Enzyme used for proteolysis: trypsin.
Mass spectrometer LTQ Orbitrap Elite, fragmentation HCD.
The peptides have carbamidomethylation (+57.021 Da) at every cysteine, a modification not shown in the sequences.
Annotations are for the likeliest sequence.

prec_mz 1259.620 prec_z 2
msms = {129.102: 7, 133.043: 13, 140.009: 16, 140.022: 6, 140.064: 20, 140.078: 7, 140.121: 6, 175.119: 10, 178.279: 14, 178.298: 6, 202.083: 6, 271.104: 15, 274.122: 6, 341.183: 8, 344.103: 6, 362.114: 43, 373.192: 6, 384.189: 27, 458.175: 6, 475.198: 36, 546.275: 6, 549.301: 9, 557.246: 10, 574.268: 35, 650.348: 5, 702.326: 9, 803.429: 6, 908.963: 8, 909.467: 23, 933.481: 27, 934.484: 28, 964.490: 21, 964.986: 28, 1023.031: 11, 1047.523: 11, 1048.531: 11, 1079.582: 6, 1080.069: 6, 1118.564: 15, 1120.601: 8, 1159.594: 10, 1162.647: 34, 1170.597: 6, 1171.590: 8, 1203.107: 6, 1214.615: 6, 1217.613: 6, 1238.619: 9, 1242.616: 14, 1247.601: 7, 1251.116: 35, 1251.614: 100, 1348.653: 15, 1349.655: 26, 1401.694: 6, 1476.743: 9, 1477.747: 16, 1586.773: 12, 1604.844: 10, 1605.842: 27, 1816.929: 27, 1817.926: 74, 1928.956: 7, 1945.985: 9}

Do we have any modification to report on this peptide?
No modifications to list.

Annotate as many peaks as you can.
175.119 y1 +R, 549.301 y5, 650.348 y6 +T, 933.481 y8 +PW, 1047.523 y9 +N, 1118.564 y10 +A, 1247.601 y11 +E, 1348.653 y12 +T, 1476.743 y13 +K, 1604.844 y14 +K, 1816.929 y16 +PD, 908.963 y16++, 202.083 b2 +NS, 362.114 b3 +C, 475.198 b4 +L, 574.268 b5 +V, 702.326 b6 +Q, 1170.597 b10, 964.490 y17-NH3++, 344.103 b3-H2O, 458.175 b4-NH3, 557.246 b5-NH3, 546.275 a5, 1251.116 parent-NH3++, 341.183 PDK internal, 373.192 CLV internal, 133.043 Imm-C(cam), 934.484 y8 13C, 964.986 y17-NH3++ 13C, 1048.531 y9 13C, 1251.614 parent-NH3++ 13C, 1477.747 y13 13C

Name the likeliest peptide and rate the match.
NSCLVQPDKKTEANPWTSSLSR
Confidence: 0.99

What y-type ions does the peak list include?
y1, y5, y6, y8, y9, y10, y11, y12, y13, y14 and y16.